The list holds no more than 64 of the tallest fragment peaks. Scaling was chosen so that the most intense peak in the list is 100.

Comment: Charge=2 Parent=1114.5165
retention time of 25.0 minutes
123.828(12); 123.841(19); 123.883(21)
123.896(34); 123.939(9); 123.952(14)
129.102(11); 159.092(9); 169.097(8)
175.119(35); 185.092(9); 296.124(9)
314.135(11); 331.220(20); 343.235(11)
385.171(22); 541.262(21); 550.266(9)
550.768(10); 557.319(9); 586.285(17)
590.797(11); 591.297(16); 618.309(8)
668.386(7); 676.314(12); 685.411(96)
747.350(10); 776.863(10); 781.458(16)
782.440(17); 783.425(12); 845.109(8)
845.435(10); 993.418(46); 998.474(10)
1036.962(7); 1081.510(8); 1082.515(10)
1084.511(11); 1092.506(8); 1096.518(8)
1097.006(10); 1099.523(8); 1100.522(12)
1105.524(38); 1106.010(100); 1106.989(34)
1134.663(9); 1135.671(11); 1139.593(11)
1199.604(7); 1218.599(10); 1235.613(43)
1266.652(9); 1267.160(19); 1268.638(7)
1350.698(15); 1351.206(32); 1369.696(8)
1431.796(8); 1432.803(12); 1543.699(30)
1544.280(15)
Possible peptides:
* MTWKEAMDQYGSDKPERR (prob. 0.90)
Molecular formula: C94H146N28O31S2; Theoretical neutral mass: 2227.0150 Da; Precursor mass error: +1.5 ppm; Share of listed intensity explained: 37%; Cleavages seen: 8 of 17; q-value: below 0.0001; Protein match: Aspartate--tRNA(Asp/Asn) ligase (aspS, B2UKU7); Location: 280-297; Species: Akkermansia muciniphila
Fragment matches:
parent-NH3²⁺: 1106.010
y5: 685.411
b8: 993.418
y10: 1235.613
y1: 175.119
y2: 331.220
b5: 676.314
y13²⁺: 776.863
b6: 747.350
y16²⁺: 998.474
y4: 557.319
immonium W: 159.092
y10²⁺: 618.309
y5-NH3: 668.386

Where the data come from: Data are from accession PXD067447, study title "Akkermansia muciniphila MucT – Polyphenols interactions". Source organism: Akkermansia muciniphila ATCC BAA-835. Conditions of this sample: strain: MucT (ATCC BAA-835); material: cells; medium: basal medium; treatment: vehicle control; time: 12 h. Cleaved with trypsin. Acquired on Orbitrap Exploris 480 with HCD.